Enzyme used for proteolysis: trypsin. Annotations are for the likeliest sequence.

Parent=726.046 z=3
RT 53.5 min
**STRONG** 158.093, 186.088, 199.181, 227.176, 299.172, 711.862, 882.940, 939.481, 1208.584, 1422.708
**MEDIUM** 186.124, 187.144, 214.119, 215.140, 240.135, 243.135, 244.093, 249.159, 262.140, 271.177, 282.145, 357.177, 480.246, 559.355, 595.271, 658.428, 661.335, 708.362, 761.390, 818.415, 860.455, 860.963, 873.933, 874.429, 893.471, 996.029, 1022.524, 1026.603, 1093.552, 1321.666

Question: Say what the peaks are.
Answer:
- 158.093: a2
- 186.088: b2
- 186.124: int GK
- 187.144: int TL-28
- 199.181: int LL-28
- 214.119: int NV
- 215.140: int TL
- 227.176: int LL
- 243.135: int LE
- 244.093: int EN
- 262.140: y2
- 271.177: a3
- 282.145: b3-17
- 299.172: b3
- 357.177: int LEN
- 480.246: y4
- 595.271: y5
- 661.335: y12^2+
- 708.362: y6
- 711.862: y13^2+
- 761.390: y14^2+
- 818.415: y15^2+
- 873.933: y16-18^2+
- 874.429: y16-17^2+
- 882.940: y16^2+
- 893.471: y8
- 939.481: y17^2+
- 996.029: y18^2+
- 1022.524: y9
- 1093.552: y10
- 1208.584: y11
- 1321.666: y12
- 1422.708: y13

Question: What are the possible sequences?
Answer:
  NALLENVTLDAEGKIDFADK (secure)

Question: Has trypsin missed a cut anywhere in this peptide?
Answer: missed=1; after K14.

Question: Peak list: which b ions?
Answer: b2 and b3.